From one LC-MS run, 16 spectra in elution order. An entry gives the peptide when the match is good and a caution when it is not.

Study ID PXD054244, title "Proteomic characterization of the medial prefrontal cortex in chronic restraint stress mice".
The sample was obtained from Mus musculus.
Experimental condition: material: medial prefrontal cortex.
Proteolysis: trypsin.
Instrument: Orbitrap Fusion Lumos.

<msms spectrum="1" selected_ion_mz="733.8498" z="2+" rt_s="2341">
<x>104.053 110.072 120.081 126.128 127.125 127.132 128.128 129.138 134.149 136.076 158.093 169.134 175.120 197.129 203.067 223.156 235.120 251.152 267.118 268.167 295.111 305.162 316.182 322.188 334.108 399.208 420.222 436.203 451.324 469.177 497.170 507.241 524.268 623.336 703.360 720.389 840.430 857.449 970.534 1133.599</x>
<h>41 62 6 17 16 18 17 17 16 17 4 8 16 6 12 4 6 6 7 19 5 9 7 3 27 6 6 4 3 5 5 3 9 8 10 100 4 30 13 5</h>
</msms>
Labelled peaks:
  175.120 y1+
  322.188 y2+
  524.268 y4+
  623.336 y5+
  720.389 y6+
  857.449 y7+
  970.534 y8+
  1133.599 y9+
  203.067 b2+
  334.108 b3+
  497.170 b4+
  158.093 y1-NH3+
  305.162 y2-NH3+
  436.203 y3-NH3+
  507.241 y4-NH3+
  703.360 y6-NH3+
  469.177 a4+
  169.134 internal PV-CO
  197.129 internal PV
  223.156 internal LH-CO
  235.120 internal HP
  251.152 internal LH
  267.118 internal MY-CO
  268.167 internal PVA
  295.111 internal MY
  399.208 internal PVAM
  104.053 immonium M
  110.072 immonium H
  120.081 immonium F
  136.076 immonium Y
ID: SDMYLHPVAMFR (0.99)
PTMs: none; Mass error: +0.3 ppm; From protein: Glutamine synthetase (Glul, P15105); Termini: one end was not made by the enzyme

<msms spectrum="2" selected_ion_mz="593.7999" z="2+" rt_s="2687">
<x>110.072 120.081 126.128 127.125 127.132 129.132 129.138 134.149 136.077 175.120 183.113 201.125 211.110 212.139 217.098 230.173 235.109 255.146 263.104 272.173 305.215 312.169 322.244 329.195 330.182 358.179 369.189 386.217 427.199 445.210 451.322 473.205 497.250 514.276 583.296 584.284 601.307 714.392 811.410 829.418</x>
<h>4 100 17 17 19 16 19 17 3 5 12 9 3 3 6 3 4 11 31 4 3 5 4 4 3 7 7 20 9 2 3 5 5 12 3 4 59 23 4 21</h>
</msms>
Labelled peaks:
  175.120 y1+
  272.173 y2+
  329.195 y3+
  386.217 y4+
  514.276 y5+
  601.307 y6+
  714.392 y7+
  829.418 y8+
  211.110 b2+
  358.179 b3+
  473.205 b4+
  255.146 y2-NH3+
  312.169 y3-NH3+
  369.189 y4-NH3+
  497.250 y5-NH3+
  583.296 y6-H2O+
  584.284 y6-NH3+
  811.410 y8-H2O+
  183.113 a2+
  330.182 a3+
  445.210 a4+
  201.125 internal LS
  235.109 internal FD-CO
  263.104 internal FD
  120.081 immonium F
ID: Q[-17.0265]VFDLSQGGPR (0.70)

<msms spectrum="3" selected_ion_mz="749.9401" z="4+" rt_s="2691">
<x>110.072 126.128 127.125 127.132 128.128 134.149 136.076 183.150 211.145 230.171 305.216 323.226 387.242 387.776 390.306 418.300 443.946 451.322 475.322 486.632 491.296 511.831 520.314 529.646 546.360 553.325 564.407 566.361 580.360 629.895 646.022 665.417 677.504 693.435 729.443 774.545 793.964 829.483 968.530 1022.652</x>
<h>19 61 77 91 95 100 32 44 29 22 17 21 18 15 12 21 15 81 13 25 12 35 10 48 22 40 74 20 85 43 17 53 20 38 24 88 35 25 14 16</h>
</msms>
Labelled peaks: nothing assigned
ID: unknown

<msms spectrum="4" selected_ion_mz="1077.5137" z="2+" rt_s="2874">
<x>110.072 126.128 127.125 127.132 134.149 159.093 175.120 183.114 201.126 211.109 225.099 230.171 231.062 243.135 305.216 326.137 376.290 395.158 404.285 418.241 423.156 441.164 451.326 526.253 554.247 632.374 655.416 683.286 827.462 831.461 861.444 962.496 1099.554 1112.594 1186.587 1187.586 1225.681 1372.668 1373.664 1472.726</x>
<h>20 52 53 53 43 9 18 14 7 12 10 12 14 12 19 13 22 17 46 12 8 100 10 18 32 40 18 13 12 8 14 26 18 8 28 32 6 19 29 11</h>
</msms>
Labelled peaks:
  175.120 y1+
  418.241 y4+
  632.374 y6+
  861.444 y8+
  962.496 y9+
  1099.554 y10+
  1186.587 y11+
  1372.668 y12+
  211.109 b2+
  326.137 b3+
  441.164 b4+
  554.247 b5+
  683.286 b6+
  423.156 b4-H2O+
  183.114 a2+
  526.253 a5+
  225.099 internal SH
  231.062 internal DD
  243.135 internal LE
  110.072 immonium H
  159.093 immonium W
  1187.586 y11+ M+1
  1373.664 y12+ M+1
ID: Q[-17.0265]VDDLEVWSHTNDTIGSVR (0.70)

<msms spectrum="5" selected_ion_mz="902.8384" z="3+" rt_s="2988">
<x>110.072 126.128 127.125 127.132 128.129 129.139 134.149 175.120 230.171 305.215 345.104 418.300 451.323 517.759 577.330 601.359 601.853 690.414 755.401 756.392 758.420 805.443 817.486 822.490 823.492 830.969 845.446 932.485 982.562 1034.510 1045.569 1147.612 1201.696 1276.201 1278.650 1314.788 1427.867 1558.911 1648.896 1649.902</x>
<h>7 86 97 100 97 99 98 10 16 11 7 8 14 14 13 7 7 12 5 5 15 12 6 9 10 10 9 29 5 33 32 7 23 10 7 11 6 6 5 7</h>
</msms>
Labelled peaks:
  1045.569 y8+
  577.330 b5+
  1201.696 b11+
  601.359 b11++
  110.072 immonium H
ID: FSLKTVLLLADQ[+0.9840]MISRIEYIHSK (0.25); else LQRPGTVKHGSALDVLLSMGFPRAR (0.15); else FSLKTVLLLADQMISRIEYIHSK at M+1 (0.10)

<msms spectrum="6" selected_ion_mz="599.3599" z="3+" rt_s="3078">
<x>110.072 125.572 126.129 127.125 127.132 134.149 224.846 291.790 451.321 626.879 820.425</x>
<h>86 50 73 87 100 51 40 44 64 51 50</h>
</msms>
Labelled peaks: nothing assigned
ID: not identified

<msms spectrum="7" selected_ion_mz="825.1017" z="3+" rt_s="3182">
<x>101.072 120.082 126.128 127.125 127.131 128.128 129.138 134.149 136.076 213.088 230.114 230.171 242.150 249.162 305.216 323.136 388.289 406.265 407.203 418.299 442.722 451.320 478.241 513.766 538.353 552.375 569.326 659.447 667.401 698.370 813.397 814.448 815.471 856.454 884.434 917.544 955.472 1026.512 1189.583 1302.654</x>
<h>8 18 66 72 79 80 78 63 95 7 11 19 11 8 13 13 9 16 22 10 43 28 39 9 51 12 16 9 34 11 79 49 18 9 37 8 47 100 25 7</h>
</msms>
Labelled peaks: nothing assigned
ID: unassigned

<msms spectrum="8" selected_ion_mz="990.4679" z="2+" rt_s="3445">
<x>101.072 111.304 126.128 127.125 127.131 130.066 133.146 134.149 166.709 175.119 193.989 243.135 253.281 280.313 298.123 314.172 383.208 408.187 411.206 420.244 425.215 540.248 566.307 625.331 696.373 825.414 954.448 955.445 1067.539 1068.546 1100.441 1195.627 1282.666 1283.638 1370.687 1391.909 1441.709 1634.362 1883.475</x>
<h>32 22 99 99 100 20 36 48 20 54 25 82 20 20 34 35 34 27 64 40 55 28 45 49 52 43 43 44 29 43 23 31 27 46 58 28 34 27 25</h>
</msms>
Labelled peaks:
  175.119 y1+
  425.215 y3+
  625.331 y5+
  696.373 y6+
  825.414 y7+
  954.448 y8+
  1067.539 y9+
  298.123 b2+
  411.206 b3+
  540.248 b4+
  408.187 y3-NH3+
  383.208 a3+
  314.172 internal LEA
  101.072 immonium Q
  955.445 y8+ M+1
ID: Q[-17.0265]WLEASSQLEEASIYSR (0.25); else QWLEASSQ[-17.0265]LEEASIYSR (0.10)
Positional isomers that this scan does not fully resolve.

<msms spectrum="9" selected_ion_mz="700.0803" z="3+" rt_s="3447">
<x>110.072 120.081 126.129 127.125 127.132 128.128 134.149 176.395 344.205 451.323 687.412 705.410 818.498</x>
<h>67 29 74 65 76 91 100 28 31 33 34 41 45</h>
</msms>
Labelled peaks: nothing assigned
ID: no confident match

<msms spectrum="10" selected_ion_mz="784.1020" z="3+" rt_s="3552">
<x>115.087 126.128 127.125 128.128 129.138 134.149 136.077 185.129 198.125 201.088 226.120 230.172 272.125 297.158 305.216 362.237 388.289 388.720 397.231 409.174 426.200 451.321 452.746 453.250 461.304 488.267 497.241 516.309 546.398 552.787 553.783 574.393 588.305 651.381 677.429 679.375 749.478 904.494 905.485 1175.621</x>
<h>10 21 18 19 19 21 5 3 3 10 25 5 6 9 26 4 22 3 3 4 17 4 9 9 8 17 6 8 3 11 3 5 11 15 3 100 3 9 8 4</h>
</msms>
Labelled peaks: nothing assigned
ID: unidentified

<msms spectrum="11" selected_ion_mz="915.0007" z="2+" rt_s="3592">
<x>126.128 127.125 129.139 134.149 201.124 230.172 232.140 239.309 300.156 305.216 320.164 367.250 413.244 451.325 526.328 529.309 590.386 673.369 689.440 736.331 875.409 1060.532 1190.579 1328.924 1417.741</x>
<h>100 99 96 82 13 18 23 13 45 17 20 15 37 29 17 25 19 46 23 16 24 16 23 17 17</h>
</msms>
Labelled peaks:
  232.140 y2+
  529.309 y5+
  673.369 y7+
  875.409 y9+
  1190.579 y12+
  300.156 b3+
  413.244 b4+
  526.328 b5+
ID: DALLLLMALSDGSPTVGR (0.90)
PTMs: none; Mass error: +5.7 ppm; From protein: FHF complex subunit HOOK-interacting protein 1B (Fhip1b, Q3U2I3)

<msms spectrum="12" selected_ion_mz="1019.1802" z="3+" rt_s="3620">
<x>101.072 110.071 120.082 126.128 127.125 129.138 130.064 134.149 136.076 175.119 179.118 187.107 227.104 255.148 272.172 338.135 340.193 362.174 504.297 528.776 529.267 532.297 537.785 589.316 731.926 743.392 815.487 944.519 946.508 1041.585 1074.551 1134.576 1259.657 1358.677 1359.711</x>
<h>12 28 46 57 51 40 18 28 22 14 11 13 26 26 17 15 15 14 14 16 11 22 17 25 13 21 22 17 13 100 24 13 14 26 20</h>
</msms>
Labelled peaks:
  175.119 y1+
  272.172 y2+
  589.316 y5+
  815.487 y7+
  944.519 y8+
  1041.585 y9+
  1358.677 y12+
  946.508 b8+
  1074.551 b9+
  537.785 b9++
  255.148 y2-NH3+
  532.297 b5-NH3+
  743.392 b7-NH3+
  528.776 b9-H2O++
  529.267 b9-NH3++
  101.072 a1+
  227.104 internal EP
  362.174 internal FVD
  110.071 immonium H
  120.082 immonium F
  136.076 immonium Y
ID: QLGLHPNWQFVDVYGMEPELLSMVPR (0.90)
PTMs: none; Mass error: +3.0 ppm; From protein: Ubiquitin carboxyl-terminal hydrolase isozyme L3 (Uchl3, Q9JKB1)

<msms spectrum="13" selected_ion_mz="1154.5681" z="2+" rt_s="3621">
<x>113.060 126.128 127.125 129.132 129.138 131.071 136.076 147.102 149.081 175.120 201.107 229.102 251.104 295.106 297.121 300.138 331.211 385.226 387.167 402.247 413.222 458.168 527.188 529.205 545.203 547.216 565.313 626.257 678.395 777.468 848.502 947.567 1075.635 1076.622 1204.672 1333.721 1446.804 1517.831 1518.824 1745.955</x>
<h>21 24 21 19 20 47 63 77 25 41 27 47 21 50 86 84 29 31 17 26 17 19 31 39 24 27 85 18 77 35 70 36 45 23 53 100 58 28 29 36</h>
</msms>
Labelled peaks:
  175.120 y1+
  331.211 y3+
  402.247 y4+
  565.313 y5+
  678.395 y6+
  777.468 y7+
  848.502 y8+
  947.567 y9+
  1075.635 y10+
  1204.672 y11+
  1333.721 y12+
  1446.804 y13+
  1517.831 y14+
  297.121 b3+
  547.216 b5+
  385.226 y4-NH3+
  529.205 b5-H2O+
  626.257 b6-H2O+
  251.104 internal YS
  136.076 immonium Y
  1518.824 y14+ M+1
ID: QGQ[-17.0265]YSPM[+15.9949]AIEEQVAVIYAGVR (0.35); else Q[-17.0265]GQYSPM[+15.9949]AIEEQVAVIYAGVR (0.35)
Positional isomers that this scan does not fully resolve.

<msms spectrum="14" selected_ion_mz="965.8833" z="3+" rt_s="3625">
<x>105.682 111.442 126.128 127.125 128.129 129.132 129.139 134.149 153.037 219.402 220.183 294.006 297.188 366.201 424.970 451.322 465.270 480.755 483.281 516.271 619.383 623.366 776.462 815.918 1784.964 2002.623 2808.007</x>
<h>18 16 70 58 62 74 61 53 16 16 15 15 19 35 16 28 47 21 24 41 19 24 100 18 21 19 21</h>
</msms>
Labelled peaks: nothing assigned
ID: no reliable match

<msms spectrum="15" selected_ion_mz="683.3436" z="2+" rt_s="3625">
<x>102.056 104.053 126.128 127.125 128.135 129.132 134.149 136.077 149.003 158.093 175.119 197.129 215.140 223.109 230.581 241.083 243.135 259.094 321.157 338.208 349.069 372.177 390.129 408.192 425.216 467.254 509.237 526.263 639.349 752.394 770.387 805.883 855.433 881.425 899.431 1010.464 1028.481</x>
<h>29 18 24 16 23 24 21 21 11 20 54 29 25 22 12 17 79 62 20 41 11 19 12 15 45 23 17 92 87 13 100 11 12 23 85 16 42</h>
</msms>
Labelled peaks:
  175.119 y1+
  425.216 y3+
  526.263 y4+
  639.349 y5+
  770.387 y6+
  899.431 y7+
  338.208 b3+
  467.254 b4+
  158.093 y1-NH3+
  321.157 y2-NH3+
  408.192 y3-NH3+
  509.237 y4-NH3+
  881.425 y7-H2O+
  1010.464 y8-H2O+
  197.129 a2+
  215.140 internal LT
  241.083 internal EE-H2O
  243.135 internal LE
  259.094 internal EE
  372.177 internal LEE
  102.056 immonium E
  104.053 immonium M
  136.077 immonium Y
ID: Q[-17.0265]LLEEMLTSYR (0.70)

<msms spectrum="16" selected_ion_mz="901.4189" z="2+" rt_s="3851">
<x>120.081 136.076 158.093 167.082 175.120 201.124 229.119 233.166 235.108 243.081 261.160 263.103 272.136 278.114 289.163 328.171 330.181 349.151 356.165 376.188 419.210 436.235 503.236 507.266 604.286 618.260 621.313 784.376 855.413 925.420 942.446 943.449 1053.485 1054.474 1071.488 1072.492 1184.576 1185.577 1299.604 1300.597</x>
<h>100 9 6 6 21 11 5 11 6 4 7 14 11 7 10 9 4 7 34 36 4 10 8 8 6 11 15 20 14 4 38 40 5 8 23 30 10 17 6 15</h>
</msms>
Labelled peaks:
  175.120 y1+
  289.163 y2+
  436.235 y3+
  507.266 y4+
  621.313 y5+
  784.376 y6+
  855.413 y7+
  942.446 y8+
  1071.488 y9+
  1184.576 y10+
  1299.604 y11+
  243.081 b2+
  356.165 b3+
  503.236 b4+
  618.260 b5+
  158.093 y1-NH3+
  272.136 y2-NH3+
  419.210 y3-NH3+
  604.286 y5-NH3+
  925.420 y8-NH3+
  1053.485 y9-H2O+
  328.171 a3+
  201.124 internal DL-CO
  229.119 internal DL
  233.166 internal LF-CO
  235.108 internal AY
  261.160 internal LF
  263.103 internal FD
  278.114 internal YN
  349.151 internal AYN
  376.188 internal LFD
  120.081 immonium F
  136.076 immonium Y
  943.449 y8+ M+1
  1072.492 y9+ M+1
ID: Q[-17.0265]MLFDLESAYNAFNR (0.75)